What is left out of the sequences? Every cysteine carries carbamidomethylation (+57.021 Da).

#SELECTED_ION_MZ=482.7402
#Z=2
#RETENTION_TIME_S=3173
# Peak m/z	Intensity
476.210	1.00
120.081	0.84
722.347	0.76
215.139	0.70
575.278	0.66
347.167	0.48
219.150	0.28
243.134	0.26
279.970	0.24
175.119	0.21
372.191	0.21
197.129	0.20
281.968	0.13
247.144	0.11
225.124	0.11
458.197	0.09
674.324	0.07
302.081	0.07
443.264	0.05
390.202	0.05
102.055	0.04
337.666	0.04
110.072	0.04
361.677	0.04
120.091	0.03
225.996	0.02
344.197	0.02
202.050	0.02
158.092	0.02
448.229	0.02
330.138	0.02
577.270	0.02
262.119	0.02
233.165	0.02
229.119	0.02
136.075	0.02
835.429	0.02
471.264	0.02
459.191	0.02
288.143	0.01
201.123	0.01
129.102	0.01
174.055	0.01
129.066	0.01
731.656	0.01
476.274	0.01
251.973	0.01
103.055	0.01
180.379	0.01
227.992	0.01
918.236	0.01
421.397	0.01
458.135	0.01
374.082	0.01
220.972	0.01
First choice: ELFVEGDR
Confidence in the match: very high
Elemental formula: C42H65N11O15; Calculated mass: 963.4662 Da; Neutral mass: 963.466 Da; Residues whose order the peaks leave open: G6-D7
Fragment ions:
- y(4), 476.210
- immonium F, 120.081
- y(6), 722.347
- a(2), 215.139
- y(5), 575.278
- y(3), 347.167
- internal FV-CO, 219.150
- b(2), 243.134
- y(1), 175.119
- b(3)-H2O, 372.191
- internal FV, 247.144
- b(2)-H2O, 225.124
- y(4)-H2O, 458.197
- b(3), 390.202
- a(1), 102.055
- y(6)^2+, 361.677
- y(1)-NH3, 158.092
- y(3)-NH3, 330.138
- internal VE, 229.119
- y(7), 835.429
- b(4)-H2O, 471.264
- y(5)^2+, 288.143
- internal VE-CO, 201.123

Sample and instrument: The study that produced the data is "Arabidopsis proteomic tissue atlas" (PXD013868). Taxonomy: Arabidopsis thaliana. Atlas of the proteome and phosphoproteome of 30 tissues of Arabidopsis thaliana Col-0, with protein complex profiling by size-exclusion chromatography in leaf, flower and root, and a seed protein chase experiment with cycloheximide or MG132 over 8 to 24 h. Each sample was deeply fractionated offline, so runs are fractions of samples. Tissues homogenized, trypsin digested; full proteome fractionated by hydrophilic strong anion exchange (24 fractions), phosphopeptides IMAC-enriched and basic RP fractionated; native SEC (Superose 6, 80 fractions); DDA on Q Exactive HF. The protease used was trypsin. The spectra come from Q Exactive HF, and fragmentation was by HCD.